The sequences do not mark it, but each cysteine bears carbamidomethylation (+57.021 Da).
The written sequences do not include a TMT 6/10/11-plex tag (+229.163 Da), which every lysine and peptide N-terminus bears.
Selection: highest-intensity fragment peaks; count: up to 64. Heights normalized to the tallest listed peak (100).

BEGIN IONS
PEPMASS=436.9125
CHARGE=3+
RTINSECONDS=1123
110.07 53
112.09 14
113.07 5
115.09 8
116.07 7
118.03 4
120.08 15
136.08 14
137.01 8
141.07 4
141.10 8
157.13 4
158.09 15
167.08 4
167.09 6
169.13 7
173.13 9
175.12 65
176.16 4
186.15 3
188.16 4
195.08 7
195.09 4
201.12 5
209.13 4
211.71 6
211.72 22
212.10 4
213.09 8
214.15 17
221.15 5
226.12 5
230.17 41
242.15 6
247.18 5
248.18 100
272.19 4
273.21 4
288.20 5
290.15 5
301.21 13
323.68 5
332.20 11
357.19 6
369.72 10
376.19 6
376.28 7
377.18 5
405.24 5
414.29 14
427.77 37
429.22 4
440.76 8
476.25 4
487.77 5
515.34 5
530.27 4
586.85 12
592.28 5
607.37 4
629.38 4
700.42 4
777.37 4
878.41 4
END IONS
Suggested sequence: ALTNAYRDR
Confidence in the match: near certain, 99%
Also possible: n/a
Modifications: only the fixed ones
Precursor error: +0.6 ppm
Explained intensity: 30%
Backbone bonds with an ion: 7 of 8
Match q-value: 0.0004
Source protein: Large ribosomal subunit protein bL20 (rplT, Q31NR2)
Residues: 42-50
Protein's organism: Synechococcus elongatus
Order not shown by the fragments: Y6-R7
Annotated peaks:
y1 175.12
intact tag 230.17
y1-NH3 158.09
immonium R-NH3 112.09
immonium Y 136.08
b2 414.29
b1 301.21
y2 290.15
b3 515.34
y4-NH3 592.28
y7-NH3 878.41
a1 273.21
b5 700.42
y6-NH3 777.37
y3-NH3 429.22
b4 629.38

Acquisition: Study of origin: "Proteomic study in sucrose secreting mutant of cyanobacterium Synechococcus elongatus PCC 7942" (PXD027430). The sample was taken from Synechococcus elongatus PCC 7942 = FACHB-805. Protein pellets digested with trypsin in ammonium bicarbonate/trifluoroethanol after TCEP/iodoacetamide; C18 StageTip cleanup; TMT labelling, pooled, SepPak cleanup; nanoLC C18 125 min gradient; Q Exactive HF-X, top-10 HCD. The peptides come from proteins digested with trypsin.